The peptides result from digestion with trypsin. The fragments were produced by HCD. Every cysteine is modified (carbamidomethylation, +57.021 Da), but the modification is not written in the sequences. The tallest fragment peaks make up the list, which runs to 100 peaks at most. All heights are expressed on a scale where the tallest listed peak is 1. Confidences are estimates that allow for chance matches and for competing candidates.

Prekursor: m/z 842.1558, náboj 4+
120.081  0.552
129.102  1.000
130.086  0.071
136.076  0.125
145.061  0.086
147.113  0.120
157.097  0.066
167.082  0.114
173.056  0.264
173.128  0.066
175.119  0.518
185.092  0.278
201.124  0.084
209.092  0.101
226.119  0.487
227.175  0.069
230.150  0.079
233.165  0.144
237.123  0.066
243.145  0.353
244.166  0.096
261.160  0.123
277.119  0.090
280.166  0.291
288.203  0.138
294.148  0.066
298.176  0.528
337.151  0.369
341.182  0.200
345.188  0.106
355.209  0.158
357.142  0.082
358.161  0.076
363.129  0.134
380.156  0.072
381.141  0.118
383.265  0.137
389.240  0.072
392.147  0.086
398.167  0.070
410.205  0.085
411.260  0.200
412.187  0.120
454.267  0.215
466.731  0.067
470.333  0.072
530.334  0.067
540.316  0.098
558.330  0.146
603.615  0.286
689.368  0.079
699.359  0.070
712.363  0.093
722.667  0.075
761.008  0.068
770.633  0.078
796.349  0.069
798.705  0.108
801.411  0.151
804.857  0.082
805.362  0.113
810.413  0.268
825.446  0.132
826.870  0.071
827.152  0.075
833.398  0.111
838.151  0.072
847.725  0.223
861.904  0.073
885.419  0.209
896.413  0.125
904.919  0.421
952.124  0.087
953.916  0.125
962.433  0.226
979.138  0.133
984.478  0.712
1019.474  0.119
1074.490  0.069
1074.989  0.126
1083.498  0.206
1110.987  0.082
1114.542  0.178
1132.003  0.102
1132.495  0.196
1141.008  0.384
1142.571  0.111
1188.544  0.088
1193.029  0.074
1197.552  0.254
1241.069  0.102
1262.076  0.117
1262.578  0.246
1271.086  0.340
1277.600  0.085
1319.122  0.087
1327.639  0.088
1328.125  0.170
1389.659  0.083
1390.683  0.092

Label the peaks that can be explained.
m/z 175.119: y1 +R
m/z 689.368: y6
m/z 345.188: y6++
m/z 466.731: y8++ +NE
m/z 804.857: y14++
m/z 904.919: y16++ +SL
m/z 603.615: y16+++
m/z 962.433: y17++ +D
m/z 1083.498: y19++ +EI
m/z 722.667: y19+++
m/z 1141.008: y20++ +D
m/z 761.008: y20+++
m/z 1197.552: y21++ +I
m/z 798.705: y21+++
m/z 1271.086: y22++ +F
m/z 847.725: y22+++
m/z 1327.639: y23++ +I
m/z 885.419: y23+++
m/z 952.124: y25+++ +SI
m/z 984.478: y26+++ +P
m/z 770.633: y27++++ +K
m/z 173.056: b1 +(+43.01)-E
m/z 712.363: b6
m/z 825.446: b7 +I
m/z 796.349: y14-NH3++
m/z 896.413: y16-NH3++
m/z 953.916: y17-NH3++
m/z 1074.490: y19-H2O++
m/z 1074.989: y19-NH3++
m/z 1132.003: y20-H2O++
m/z 1132.495: y20-NH3++
m/z 1188.544: y21-H2O++
m/z 1262.076: y22-H2O++
m/z 1262.578: y22-NH3++
m/z 1319.122: y23-NH3++
m/z 398.167: b3-NH3
m/z 145.061: a1
m/z 157.097: internal PS-CO
m/z 167.082: internal PS-H2O
m/z 173.128: internal SI-CO
m/z 185.092: internal PS
m/z 201.124: internal SI
m/z 227.175: internal II
m/z 233.165: internal IF-CO
m/z 243.145: internal NK
m/z 261.160: internal IF
m/z 280.166: internal PSI-H2O
m/z 298.176: internal PSI
m/z 358.161: internal IDE
m/z 411.260: internal PSII
m/z 558.330: internal PSIIF
m/z 120.081: Imm-F
m/z 805.362: y14++ iso1

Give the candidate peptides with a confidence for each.
- (+43.01)-ENKPSIIFIDEIDSLCGSRSENESEAARR	99%